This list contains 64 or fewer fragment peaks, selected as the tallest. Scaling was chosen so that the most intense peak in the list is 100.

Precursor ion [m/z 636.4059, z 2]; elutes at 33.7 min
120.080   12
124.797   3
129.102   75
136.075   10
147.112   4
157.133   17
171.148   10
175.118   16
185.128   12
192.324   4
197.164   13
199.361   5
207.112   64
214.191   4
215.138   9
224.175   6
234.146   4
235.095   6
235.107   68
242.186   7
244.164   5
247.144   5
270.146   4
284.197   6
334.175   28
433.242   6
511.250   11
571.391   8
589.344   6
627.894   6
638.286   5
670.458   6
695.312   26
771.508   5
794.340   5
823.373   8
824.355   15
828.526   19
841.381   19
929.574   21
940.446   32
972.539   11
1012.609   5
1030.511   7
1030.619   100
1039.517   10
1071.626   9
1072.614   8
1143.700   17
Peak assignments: 175.118 (y1), 571.391 (y5), 670.458 (y6), 771.508 (y7), 828.526 (y8), 929.574 (y9), 1030.619 (y10), 1143.700 (y11), 242.186 (b2), 1012.609 (y10-H2O), 224.175 (b2-H2O), 214.191 (a2), 627.894 (p-NH3^2), 284.197 (internal LGI)
Suggested sequence: KITTGTVLGIIR (99%)
Theoretical neutral mass: 1270.7973 Da; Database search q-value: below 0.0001; Protein match: Secretion system C-terminal sorting domain-containing protein (Fjoh_2150, A5FHZ4)

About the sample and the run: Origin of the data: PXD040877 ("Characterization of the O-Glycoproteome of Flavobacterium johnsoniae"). The sample comes from Flavobacterium johnsoniae UW101. Conditions of this sample: strain: UW101; extract: SDS-PAGE gel bands, trypsin digest. Proteolysis was carried out with trypsin. Measurements were performed with Orbitrap Fusion Lumos as the instrument.